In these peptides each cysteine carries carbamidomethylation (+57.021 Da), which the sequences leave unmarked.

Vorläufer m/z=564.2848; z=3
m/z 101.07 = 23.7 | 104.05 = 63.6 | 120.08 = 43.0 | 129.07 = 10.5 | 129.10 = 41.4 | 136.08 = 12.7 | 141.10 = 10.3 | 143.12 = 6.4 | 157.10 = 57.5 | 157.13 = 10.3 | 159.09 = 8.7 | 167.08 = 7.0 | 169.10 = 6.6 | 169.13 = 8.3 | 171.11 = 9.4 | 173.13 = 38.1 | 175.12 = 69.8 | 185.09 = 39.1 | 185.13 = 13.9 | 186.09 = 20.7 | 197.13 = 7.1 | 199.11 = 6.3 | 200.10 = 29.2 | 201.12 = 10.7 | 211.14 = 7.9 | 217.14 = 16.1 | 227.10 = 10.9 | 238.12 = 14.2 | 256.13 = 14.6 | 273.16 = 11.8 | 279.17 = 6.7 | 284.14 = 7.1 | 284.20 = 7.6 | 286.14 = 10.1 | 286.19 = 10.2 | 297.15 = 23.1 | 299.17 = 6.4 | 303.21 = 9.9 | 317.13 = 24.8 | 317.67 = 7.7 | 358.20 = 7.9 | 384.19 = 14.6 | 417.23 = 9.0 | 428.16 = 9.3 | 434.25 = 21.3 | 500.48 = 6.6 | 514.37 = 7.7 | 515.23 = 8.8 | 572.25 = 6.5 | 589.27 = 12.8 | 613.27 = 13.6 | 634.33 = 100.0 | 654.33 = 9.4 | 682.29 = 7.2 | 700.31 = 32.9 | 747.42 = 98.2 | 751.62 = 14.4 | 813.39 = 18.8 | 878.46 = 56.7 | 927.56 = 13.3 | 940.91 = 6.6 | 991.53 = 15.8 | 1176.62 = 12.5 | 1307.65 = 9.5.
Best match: SPAQMGQLMLAEMKR
Match confidence: good, 95%
Elemental formula: C70H123N21O21S3
Intensity explained: 71%
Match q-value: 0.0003
Measured neutral mass: 1689.833 Da
Order taken from the database: S1-P2, A11-E12
Interpreted peaks:
m/z 101.07 = 23.7 "imm Q" | 104.05 = 63.6 "imm M" | 120.08 = 43.0 "?" | 129.07 = 10.5 "?" | 129.10 = 41.4 "?" | 136.08 = 12.7 "?" | 141.10 = 10.3 "int. PA-CO" | 143.12 = 6.4 "?" | 157.10 = 57.5 "a2+" | 157.13 = 10.3 "int. LA-CO" | 159.09 = 8.7 "?" | 167.08 = 7.0 "b2-H2O+" | 169.10 = 6.6 "int. PA" | 169.13 = 8.3 "?" | 171.11 = 9.4 "?" | 173.13 = 38.1 "?" | 175.12 = 69.8 "y1+" | 185.09 = 39.1 "b2+" | 185.13 = 13.9 "int. LA" | 186.09 = 20.7 "int. GQ" | 197.13 = 7.1 "?" | 199.11 = 6.3 "?" | 200.10 = 29.2 "int. AQ" | 201.12 = 10.7 "?" | 211.14 = 7.9 "?" | 217.14 = 16.1 "?" | 227.10 = 10.9 "?" | 238.12 = 14.2 "b3-H2O+" | 256.13 = 14.6 "b3+" | 273.16 = 11.8 "?" | 279.17 = 6.7 "?" | 284.14 = 7.1 "?" | 284.20 = 7.6 "?" | 286.14 = 10.1 "?" | 286.19 = 10.2 "y2-NH3+" | 297.15 = 23.1 "int. PAQ" | 299.17 = 6.4 "int. GQL" | 303.21 = 9.9 "y2+" | 317.13 = 24.8 "int. QMG" | 317.67 = 7.7 "y5++" | 358.20 = 7.9 "?" | 384.19 = 14.6 "b4+" | 417.23 = 9.0 "y3-NH3+" | 428.16 = 9.3 "?" | 434.25 = 21.3 "y3+" | 500.48 = 6.6 "?" | 514.37 = 7.7 "?" | 515.23 = 8.8 "b5+" | 572.25 = 6.5 "b6+" | 589.27 = 12.8 "?" | 613.27 = 13.6 "int. PAQMGQ" | 634.33 = 100.0 "y5+" | 654.33 = 9.4 "y11++" | 682.29 = 7.2 "b7-H2O+" | 700.31 = 32.9 "b7+" | 747.42 = 98.2 "y6+" | 751.62 = 14.4 "?" | 813.39 = 18.8 "b8+" | 878.46 = 56.7 "y7+" | 927.56 = 13.3 "?" | 940.91 = 6.6 "?" | 991.53 = 15.8 "y8+" | 1176.62 = 12.5 "y10+" | 1307.65 = 9.5 "y11+".

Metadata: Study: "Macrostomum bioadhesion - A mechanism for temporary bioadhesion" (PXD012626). The analysed material came from Macrostomum lignano. Recorded for this sample: strain: DV1. Digestion of the proteins employed trypsin. The instrument was Q Exactive, and the fragmentation method was HCD.